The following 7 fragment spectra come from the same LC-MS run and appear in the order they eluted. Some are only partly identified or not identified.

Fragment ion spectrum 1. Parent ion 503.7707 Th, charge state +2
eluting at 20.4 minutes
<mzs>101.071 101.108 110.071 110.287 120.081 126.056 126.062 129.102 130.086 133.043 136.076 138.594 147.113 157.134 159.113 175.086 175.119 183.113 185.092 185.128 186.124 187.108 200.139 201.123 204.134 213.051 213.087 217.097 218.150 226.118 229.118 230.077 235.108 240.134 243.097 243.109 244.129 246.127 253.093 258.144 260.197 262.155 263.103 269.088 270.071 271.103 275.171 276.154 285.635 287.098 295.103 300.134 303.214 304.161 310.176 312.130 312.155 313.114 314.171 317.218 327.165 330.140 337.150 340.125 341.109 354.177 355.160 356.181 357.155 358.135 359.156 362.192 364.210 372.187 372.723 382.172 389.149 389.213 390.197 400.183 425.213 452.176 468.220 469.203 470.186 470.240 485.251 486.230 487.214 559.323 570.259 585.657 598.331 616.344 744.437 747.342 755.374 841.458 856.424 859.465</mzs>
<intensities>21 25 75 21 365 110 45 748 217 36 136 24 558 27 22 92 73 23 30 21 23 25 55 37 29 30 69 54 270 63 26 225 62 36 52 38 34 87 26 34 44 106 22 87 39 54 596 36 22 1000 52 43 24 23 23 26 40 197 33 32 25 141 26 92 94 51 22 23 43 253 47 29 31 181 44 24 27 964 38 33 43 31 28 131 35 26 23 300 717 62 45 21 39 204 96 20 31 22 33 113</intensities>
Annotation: 147.113 -> y1 | 260.197 -> y2 | 559.323 -> y4 | 616.344 -> y5 | 744.437 -> y6 | 372.723 -> y6++ | 859.465 -> y7 | 263.103 -> b2 | 747.342 -> b6 | 129.102 -> y1-H2O | 130.086 -> y1-NH3 | 364.210 -> y6-NH3++ | 841.458 -> y7-H2O | 235.108 -> a2 | 101.108 -> immonium K | 120.081 -> immonium F
First choice: FDKGPW(+15.99)LK
Estimated confidence: 0.70
Alternatives: FDKGP(+15.99)WLK (confidence 0.05); none of these (confidence 0.25)

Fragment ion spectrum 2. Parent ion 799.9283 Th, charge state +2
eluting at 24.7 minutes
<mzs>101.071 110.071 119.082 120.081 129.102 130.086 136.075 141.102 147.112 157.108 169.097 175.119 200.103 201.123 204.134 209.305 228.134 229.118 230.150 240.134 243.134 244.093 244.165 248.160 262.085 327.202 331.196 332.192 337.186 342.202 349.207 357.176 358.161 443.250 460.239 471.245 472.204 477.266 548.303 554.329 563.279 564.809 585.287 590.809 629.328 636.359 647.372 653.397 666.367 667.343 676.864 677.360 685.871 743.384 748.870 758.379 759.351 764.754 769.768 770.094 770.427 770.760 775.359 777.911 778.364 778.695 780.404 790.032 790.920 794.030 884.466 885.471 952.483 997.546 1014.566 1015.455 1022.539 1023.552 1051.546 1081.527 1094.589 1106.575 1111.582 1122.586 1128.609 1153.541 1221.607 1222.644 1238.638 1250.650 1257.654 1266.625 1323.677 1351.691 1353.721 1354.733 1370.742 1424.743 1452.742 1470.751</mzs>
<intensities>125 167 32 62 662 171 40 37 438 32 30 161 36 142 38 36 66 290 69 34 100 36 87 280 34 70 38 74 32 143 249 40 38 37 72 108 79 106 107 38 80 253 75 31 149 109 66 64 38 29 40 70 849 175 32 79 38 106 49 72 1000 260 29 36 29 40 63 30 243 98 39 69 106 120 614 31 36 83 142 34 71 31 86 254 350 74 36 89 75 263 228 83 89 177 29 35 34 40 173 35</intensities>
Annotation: 147.112 -> y1 | 248.160 -> y2 | 349.207 -> y3 | 477.266 -> y4 | 548.303 -> y5 | 647.372 -> y6 | 1014.566 -> y9 | 1128.609 -> y10 | 564.809 -> y10++ | 1257.654 -> y11 | 629.328 -> y11++ | 1370.742 -> y12 | 685.871 -> y12++ | 743.384 -> y13++ | 229.118 -> b2 | 342.202 -> b3 | 471.245 -> b4 | 585.287 -> b5 | 952.483 -> b8 | 1051.546 -> b9 | 1122.586 -> b10 | 1250.650 -> b11 | 1351.691 -> b12 | 1452.742 -> b13 | 129.102 -> y1-H2O | 130.086 -> y1-NH3 | 230.150 -> y2-H2O | 331.196 -> y3-H2O | 460.239 -> y4-NH3 | 997.546 -> y9-NH3 | 1111.582 -> y10-NH3 | 1353.721 -> y12-NH3 | 676.864 -> y12-H2O++ | 677.360 -> y12-NH3++ | 667.343 -> b12-H2O++ | 201.123 -> a2 | 443.250 -> a4 | 1023.552 -> a9 | 1094.589 -> a10 | 1222.644 -> a11 | 1424.743 -> a13 | 790.920 -> p-H2O++ | 200.103 -> internal AQ | 243.134 -> internal IE | 244.093 -> internal EN | 357.176 -> internal IEN | 358.161 -> internal DIE | 472.204 -> internal DIEN | 666.367 -> internal PNRVAQ | 101.071 -> immonium Q | 1354.733 -> y12-NH3 M+1
First choice: IDIENPNRVAQTTK
Estimated confidence: 0.99

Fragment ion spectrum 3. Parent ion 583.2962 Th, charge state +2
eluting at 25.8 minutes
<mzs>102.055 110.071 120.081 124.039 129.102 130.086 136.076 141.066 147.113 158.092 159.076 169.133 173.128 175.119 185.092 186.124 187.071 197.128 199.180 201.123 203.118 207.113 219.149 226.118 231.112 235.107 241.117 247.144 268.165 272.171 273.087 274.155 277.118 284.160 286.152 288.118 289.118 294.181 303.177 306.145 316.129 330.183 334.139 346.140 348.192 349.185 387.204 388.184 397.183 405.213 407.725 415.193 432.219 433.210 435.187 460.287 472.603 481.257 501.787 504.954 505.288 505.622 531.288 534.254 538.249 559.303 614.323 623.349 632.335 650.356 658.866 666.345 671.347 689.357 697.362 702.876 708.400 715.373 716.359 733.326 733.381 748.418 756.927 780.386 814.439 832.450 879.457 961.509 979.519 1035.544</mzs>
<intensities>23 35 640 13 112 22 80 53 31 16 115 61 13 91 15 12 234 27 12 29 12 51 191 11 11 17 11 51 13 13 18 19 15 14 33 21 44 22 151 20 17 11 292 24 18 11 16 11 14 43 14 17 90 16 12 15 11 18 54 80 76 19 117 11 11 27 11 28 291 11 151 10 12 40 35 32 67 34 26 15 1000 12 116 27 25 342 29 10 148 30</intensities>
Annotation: 175.119 -> y1 | 303.177 -> y2 | 432.219 -> y3 | 531.288 -> y4 | 632.335 -> y5 | 733.381 -> y6 | 832.450 -> y7 | 979.519 -> y8 | 187.071 -> b2 | 334.139 -> b3 | 433.210 -> b4 | 534.254 -> b5 | 158.092 -> y1-NH3 | 286.152 -> y2-NH3 | 614.323 -> y5-H2O | 715.373 -> y6-H2O | 814.439 -> y7-H2O | 407.725 -> y7-H2O++ | 961.509 -> y8-H2O | 481.257 -> y8-H2O++ | 316.129 -> b3-H2O | 415.193 -> b4-H2O | 716.359 -> b7-H2O | 159.076 -> a2 | 306.145 -> a3 | 405.213 -> a4 | 173.128 -> internal VT-CO | 201.123 -> internal VT | 219.149 -> internal FV-CO | 247.144 -> internal FV | 277.118 -> internal EF | 330.183 -> internal FVT-H2O | 348.192 -> internal FVT | 102.055 -> immonium E | 120.081 -> immonium F
First choice: GEFVTTVQ(+0.98)QR
Estimated confidence: 0.98

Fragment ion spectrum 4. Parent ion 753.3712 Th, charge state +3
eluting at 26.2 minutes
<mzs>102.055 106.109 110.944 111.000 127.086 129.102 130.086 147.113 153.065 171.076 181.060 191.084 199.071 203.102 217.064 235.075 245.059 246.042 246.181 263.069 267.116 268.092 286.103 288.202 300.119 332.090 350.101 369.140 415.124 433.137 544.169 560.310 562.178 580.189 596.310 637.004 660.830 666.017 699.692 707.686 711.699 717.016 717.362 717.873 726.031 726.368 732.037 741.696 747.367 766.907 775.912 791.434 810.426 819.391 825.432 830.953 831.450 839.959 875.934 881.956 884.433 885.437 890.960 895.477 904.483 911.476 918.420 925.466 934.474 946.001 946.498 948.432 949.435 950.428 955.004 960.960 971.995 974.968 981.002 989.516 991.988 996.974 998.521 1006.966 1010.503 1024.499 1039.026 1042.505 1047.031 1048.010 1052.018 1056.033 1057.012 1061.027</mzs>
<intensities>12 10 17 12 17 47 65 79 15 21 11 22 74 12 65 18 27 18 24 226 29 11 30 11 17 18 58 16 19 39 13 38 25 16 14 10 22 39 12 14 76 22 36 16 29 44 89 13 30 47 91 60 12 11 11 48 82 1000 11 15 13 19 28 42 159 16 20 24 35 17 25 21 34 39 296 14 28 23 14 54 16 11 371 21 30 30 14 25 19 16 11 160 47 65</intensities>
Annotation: 147.113 -> y1 | 246.181 -> y2 | 791.434 -> y12++ | 839.959 -> y13++ | 904.483 -> y14++ | 955.004 -> y15++ | 637.004 -> y15+++ | 998.521 -> y16++ | 666.017 -> y16+++ | 1056.033 -> y17++ | 263.069 -> b2 | 350.101 -> b3 | 580.189 -> b5 | 950.428 -> b15++ | 1006.966 -> b16++ | 129.102 -> y1-H2O | 130.086 -> y1-NH3 | 830.953 -> y13-H2O++ | 831.450 -> y13-NH3++ | 895.477 -> y14-H2O++ | 946.001 -> y15-H2O++ | 946.498 -> y15-NH3++ | 989.516 -> y16-H2O++ | 1047.031 -> y17-H2O++ | 199.071 -> b2-CH4SO | 245.059 -> b2-H2O | 286.103 -> b3-CH4SO | 332.090 -> b3-H2O | 433.137 -> b4-H2O | 562.178 -> b5-H2O | 235.075 -> a2 | 732.037 -> p-CH4SO+++ | 747.367 -> p-H2O+++ | 102.055 -> immonium E
First choice: M(+15.99)DSTEPPYSQK(+42.05)RYEEIVK
Estimated confidence: 0.75
Alternatives: none of these (confidence 0.25)

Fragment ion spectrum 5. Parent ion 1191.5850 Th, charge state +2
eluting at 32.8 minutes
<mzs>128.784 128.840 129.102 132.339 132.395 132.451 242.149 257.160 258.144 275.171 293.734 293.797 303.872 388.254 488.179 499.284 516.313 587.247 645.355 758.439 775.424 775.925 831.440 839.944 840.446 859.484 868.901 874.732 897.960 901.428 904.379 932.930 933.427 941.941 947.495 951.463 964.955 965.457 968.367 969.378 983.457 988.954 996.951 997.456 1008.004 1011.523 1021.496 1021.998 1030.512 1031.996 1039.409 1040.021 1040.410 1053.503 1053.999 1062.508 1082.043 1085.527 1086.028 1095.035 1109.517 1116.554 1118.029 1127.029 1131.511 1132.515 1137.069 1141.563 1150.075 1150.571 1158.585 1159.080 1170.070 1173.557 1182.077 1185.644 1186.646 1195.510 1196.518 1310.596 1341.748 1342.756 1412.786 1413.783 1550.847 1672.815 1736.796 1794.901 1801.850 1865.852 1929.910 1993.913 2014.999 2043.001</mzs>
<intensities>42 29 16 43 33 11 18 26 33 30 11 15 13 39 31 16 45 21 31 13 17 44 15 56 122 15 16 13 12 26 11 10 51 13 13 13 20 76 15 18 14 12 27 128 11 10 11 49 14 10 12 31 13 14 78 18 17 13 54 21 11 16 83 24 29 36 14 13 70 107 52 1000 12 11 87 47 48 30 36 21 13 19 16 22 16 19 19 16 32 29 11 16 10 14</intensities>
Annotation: 275.171 -> y2 | 388.254 -> y3 | 516.313 -> y4 | 645.355 -> y5 | 758.439 -> y6 | 859.484 -> y7 | 1186.646 -> y10 | 1342.756 -> y11 | 1413.783 -> y12 | 1550.847 -> y13 | 775.925 -> y13++ | 840.446 -> y14++ | 1794.901 -> y15 | 897.960 -> y15++ | 947.495 -> y16++ | 1011.523 -> y17++ | 129.102 -> y1-H2O | 258.144 -> y2-NH3 | 499.284 -> y4-NH3 | 831.440 -> y14-H2O++ | 988.954 -> b17-H2O++ | 1109.517 -> b19-H2O++
First choice: QTMQVDEHARPQ(+0.98)TTLEQLQK
Estimated confidence: 0.95

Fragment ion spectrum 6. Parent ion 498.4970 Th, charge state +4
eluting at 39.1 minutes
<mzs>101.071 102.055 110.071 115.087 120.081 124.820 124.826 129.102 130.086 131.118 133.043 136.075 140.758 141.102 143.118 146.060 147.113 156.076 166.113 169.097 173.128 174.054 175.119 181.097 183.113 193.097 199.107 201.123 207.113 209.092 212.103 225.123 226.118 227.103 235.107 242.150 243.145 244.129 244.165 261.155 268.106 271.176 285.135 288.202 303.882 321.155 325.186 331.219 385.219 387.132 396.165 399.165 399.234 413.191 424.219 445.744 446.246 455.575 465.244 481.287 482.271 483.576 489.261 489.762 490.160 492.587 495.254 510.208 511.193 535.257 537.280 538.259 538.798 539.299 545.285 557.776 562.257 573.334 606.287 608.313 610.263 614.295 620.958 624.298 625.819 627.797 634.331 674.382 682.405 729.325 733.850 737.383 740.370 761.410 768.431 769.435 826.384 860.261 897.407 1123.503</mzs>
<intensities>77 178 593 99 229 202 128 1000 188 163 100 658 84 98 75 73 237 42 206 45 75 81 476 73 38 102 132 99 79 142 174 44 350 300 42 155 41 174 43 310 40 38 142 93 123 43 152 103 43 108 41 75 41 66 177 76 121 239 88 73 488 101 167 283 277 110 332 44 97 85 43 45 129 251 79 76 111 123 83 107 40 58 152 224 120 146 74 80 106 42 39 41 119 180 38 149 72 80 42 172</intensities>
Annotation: 147.113 -> y1 | 261.155 -> y2 | 424.219 -> y3 | 495.254 -> y4 | 624.298 -> y5 | 737.383 -> y6 | 897.407 -> y7 | 1123.503 -> y9 | 562.257 -> y9++ | 242.150 -> b2 | 321.155 -> b5++ | 740.370 -> b6 | 627.797 -> b10++ | 129.102 -> y1-H2O | 130.086 -> y1-NH3 | 243.145 -> y2-H2O | 244.129 -> y2-NH3 | 606.287 -> y5-H2O | 225.123 -> b2-NH3 | 387.132 -> internal PEC(+57.02) | 413.191 -> internal QFH | 101.071 -> immonium Q | 102.055 -> immonium E | 110.071 -> immonium H | 120.081 -> immonium F | 133.043 -> immonium C(cam) | 136.075 -> immonium Y
First choice: LQFHN(+0.98)VKPEC(+57.02)LEAYNK
Estimated confidence: 0.95

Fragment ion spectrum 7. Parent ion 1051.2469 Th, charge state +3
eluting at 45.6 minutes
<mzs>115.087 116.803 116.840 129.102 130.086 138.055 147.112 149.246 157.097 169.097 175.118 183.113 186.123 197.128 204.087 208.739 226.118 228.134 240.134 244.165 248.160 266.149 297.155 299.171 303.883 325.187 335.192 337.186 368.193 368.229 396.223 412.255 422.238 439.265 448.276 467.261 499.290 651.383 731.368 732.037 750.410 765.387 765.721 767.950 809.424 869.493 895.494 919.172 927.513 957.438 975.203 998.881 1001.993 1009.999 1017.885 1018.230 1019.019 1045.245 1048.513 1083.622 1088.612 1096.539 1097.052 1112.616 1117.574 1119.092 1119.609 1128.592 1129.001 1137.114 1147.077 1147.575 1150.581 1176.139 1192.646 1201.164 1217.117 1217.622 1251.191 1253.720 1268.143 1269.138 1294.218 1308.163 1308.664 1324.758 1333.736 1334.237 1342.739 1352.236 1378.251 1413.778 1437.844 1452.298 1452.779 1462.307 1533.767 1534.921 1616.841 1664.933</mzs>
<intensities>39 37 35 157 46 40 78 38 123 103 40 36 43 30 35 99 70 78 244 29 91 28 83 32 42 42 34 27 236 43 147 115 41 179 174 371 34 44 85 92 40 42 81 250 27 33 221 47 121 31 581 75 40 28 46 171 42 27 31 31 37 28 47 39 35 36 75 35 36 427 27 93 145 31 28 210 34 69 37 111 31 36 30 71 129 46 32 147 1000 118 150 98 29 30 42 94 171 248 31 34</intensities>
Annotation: 147.112 -> y1 | 248.160 -> y2 | 335.192 -> y3 | 448.276 -> y4 | 927.513 -> y9 | 1083.622 -> y10 | 1253.720 -> y12 | 1324.758 -> y13 | 1437.844 -> y14 | 767.950 -> y15++ | 1137.114 -> y21++ | 1201.164 -> y22++ | 1294.218 -> y24++ | 1342.739 -> y25++ | 1378.251 -> y26++ | 1413.778 -> y27++ | 1462.307 -> y28++ | 975.203 -> y28+++ | 998.881 -> y29+++ | 1017.885 -> y30+++ | 157.097 -> b2 | 228.134 -> b3 | 325.187 -> b4 | 396.223 -> b5 | 467.261 -> b6 | 750.410 -> b9 | 1616.841 -> b16 | 1112.616 -> b22++ | 1352.236 -> b27++ | 1452.298 -> b29++ | 130.086 -> y1-NH3 | 1128.592 -> y21-NH3++ | 1192.646 -> y22-NH3++ | 1333.736 -> y25-H2O++ | 1334.237 -> y25-NH3++ | 129.102 -> a2 | 368.229 -> a5 | 439.265 -> a6 | 1045.245 -> p-NH3+++ | 169.097 -> internal AP | 226.118 -> internal PQ | 240.134 -> internal APA | 297.155 -> internal GAPA | 337.186 -> internal PAAP | 412.255 -> internal PSVK
First choice: VGAPAAPSVKPQQQQEPLAAVRPPLGDLSTK picked at isotope +1
Estimated confidence: 0.99

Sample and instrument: The biological material was derived from Homo sapiens. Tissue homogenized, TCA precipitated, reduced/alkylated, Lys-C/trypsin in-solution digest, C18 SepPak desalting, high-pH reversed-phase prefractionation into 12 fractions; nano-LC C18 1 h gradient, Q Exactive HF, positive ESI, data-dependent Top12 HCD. The sample: material: right atrium biopsy; clinical group: mitral valve regurgitation; fraction: 3. The proteins were cleaved with trypsin. The technique used to fragment the peptides was HCD.